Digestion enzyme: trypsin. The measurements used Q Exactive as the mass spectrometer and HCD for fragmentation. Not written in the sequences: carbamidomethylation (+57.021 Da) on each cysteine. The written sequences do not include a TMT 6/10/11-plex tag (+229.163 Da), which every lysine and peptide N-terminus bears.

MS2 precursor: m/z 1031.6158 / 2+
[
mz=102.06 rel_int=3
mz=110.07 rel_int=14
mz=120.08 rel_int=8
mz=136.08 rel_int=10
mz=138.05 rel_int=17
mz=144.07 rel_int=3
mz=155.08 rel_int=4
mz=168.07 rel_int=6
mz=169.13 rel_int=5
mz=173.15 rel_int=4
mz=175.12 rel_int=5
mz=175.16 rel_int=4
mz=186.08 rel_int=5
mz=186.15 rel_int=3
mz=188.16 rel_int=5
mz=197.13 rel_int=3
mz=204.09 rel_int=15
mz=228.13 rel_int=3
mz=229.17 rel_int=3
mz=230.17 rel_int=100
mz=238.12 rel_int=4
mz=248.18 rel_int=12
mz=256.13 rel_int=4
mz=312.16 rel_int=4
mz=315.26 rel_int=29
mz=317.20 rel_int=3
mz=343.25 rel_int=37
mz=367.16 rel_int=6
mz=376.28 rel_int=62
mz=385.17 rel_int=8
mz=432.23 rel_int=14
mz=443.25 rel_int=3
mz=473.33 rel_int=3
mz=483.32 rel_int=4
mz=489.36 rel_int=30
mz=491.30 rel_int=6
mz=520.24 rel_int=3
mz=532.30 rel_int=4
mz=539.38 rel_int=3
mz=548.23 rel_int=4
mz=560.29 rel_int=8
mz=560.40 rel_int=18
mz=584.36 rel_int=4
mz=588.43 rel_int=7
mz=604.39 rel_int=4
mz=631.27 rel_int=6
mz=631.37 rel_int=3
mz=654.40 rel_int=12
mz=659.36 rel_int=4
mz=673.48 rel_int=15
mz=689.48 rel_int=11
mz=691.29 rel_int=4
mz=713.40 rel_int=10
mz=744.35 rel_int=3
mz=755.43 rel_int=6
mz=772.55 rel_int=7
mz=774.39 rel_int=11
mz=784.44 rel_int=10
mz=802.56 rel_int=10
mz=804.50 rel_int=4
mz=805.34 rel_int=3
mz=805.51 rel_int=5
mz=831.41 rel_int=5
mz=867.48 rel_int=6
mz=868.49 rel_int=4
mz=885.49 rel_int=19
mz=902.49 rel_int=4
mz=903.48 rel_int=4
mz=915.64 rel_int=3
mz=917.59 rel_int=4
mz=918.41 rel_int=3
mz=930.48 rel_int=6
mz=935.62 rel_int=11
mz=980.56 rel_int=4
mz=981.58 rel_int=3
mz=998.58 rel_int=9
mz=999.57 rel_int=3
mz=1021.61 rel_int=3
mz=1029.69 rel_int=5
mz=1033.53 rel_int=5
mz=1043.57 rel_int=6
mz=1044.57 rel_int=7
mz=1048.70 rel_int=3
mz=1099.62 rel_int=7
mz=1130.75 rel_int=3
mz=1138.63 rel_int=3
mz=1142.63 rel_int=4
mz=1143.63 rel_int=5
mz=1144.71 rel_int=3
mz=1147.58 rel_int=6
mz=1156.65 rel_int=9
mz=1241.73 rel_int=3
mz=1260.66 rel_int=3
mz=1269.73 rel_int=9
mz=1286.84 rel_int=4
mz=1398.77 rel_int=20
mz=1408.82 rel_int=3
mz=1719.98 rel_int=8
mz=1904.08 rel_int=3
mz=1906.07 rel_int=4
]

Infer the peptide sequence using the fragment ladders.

The neutral mass is 2061.217 Da for the 2+ precursor at m/z 1031.6158.

In the y series, reading runs from the C-terminus and begins at water plus a proton (19.018):
y1 376.28: +357.26 = K(+229.16)
y2 489.36: +113.08 = L/I
y3 588.43: +99.07 = V
y4 689.48: +101.05 = T
y5 802.56: +113.08 = L/I
y6 915.64: +113.08 = L/I
y7 1029.69: +114.05 = N
y8 1144.71: +115.02 = a gap consistent with D
y10 1408.82: +264.11 = a gap that could be T + Y
y? 1719.98: +311.16 = an unread stretch
Remaining mass between the last y ion and MH+: 342.24 = L/I with the terminal +229.16

b series | from N-terminus | start H+ (1.007):
b1 343.25: +342.24 = L/I with the terminal +229.16
b? 654.40: +311.15 = an unread stretch
b? 1033.53: +379.13 = an unread stretch
b? 1147.58: +114.05 = N
b? 1260.66: +113.08 = L/I

So far the sequence reads L[311.15][264.11][115.02]NLLTVLK, with masses in place of the unread parts. L stands for leucine or isoleucine, which have the same mass.

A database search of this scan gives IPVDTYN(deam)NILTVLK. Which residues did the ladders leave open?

311.15 = PVD (calculated 311.148)
264.11 = TY (calculated 264.111)
115.02 = N(deam) (calculated 115.027)
Total: 2061.213 Da calculated, 2061.217 Da from the precursor.

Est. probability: 0.98
Assignments:
230.17 → cleaved tag
376.28 → y1
343.25 → b1
489.36 → y2
315.26 → a1
654.40 → b4
689.48 → y4
802.56 → y5
136.08 → imm. Y
1719.98 → y13
588.43 → y3
1147.58 → b8
1029.69 → y7
1033.53 → b7
691.29 → int. PVDTYN(deam)
312.16 → int. PVD
1408.82 → y10
1144.71 → y8
915.64 → y6
1260.66 → b9